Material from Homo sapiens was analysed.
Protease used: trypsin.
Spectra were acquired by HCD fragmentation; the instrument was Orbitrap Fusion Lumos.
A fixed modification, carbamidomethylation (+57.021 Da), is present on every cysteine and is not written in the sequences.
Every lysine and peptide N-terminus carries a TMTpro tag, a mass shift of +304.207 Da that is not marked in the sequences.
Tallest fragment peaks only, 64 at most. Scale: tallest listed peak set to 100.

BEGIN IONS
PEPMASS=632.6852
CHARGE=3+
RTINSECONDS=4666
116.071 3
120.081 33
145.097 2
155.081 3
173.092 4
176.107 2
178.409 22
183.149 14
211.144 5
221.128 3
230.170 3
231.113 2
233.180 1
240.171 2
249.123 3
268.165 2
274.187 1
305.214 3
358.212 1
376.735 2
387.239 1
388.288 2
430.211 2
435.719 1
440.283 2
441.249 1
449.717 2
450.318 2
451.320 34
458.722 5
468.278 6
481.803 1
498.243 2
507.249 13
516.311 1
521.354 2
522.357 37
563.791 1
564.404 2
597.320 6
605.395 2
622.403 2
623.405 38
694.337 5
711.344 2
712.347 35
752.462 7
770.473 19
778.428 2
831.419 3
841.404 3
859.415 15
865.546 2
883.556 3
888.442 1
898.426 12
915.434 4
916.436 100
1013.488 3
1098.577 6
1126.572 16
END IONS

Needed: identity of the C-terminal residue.
K (lysine).

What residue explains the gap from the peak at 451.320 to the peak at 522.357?
Measured gap 71.037 versus residue mass 71.037: a match to alanine (A).

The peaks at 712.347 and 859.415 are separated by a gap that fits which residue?
Measured gap 147.068 versus residue mass 147.068: a match to phenylalanine (F).

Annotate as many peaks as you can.
451.320  y1 +K
522.357  y2 +A
623.405  y3 +T
770.473  y4 +F
883.556  y5 +L
468.278  b1 +Y
597.320  b2 +E
712.347  b3 +D
859.415  b4 +F
916.436  b5 +G
1013.488  b6 +P
1126.572  b7 +L
605.395  y3-H2O
752.462  y4-H2O
376.735  y4-H2O^2
865.546  y5-H2O
481.803  y6-H2O^2
694.337  b3-H2O
841.404  b4-H2O
898.426  b5-H2O
440.283  a1
831.419  a4
888.442  a5
1098.577  a7
145.097  int TA-CO
155.081  int GP
173.092  int TA
183.149  int PL-CO
211.144  int PL
221.128  int FT-CO
231.113  int FT-H2O
249.123  int FT
268.165  int GPL
358.212  int PLF
120.081  immonium F
305.214  tag ion

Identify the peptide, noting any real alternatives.
YEDFGPLFTAK (confident, 99%)

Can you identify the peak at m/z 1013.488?
m/z 1013.488 is b6: the first 6 residues (YEDFGP), charge 1+.

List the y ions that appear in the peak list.
y1, y2, y3, y4 and y5.

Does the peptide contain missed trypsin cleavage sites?
Zero.